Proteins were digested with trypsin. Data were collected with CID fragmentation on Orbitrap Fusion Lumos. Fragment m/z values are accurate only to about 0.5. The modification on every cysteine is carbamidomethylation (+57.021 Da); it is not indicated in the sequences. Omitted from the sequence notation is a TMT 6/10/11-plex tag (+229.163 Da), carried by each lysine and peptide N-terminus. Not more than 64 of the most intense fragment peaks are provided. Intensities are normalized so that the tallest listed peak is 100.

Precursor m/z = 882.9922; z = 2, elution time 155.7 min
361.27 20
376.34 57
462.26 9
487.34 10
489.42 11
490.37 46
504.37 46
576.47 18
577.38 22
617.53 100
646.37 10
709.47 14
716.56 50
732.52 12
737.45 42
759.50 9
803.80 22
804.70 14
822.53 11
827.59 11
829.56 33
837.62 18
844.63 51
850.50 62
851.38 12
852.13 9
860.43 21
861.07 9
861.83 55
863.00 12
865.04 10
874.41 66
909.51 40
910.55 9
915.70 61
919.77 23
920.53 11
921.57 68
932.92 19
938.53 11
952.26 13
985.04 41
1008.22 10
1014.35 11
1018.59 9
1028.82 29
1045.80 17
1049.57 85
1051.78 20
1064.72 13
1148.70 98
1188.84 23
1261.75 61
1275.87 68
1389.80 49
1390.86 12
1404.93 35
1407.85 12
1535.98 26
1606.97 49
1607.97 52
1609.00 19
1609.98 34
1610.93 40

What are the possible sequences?
MESCLAQVLQK
Confidence: firm, 99%
Next best: none

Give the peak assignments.
361.27	b1
376.34	y1
462.26	a2
487.34	y2-NH3
490.37	b2
504.37	y2
577.38	b3
617.53	y3
709.47	a4
716.56	y4
737.45	b4
822.53	a5
827.59	y5-NH3
844.63	y5
850.50	b5
851.38	b5 13C
874.41	precursor-H2O++
915.70	y6
921.57	b6
1028.82	y7
1049.57	b7
1148.70	b8
1188.84	y8
1261.75	b9
1275.87	y9
1389.80	b10
1390.86	b10 13C
1404.93	y10

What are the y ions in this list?
y1, y2, y3, y4, y5, y6, y7, y8, y9 and y10.

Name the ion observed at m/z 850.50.
The ion b5 accounts for m/z 850.50: the first 5 residues (MESCL), charge 1+.

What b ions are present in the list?
b1, b2, b3, b4, b5, b6, b7, b8, b9 and b10.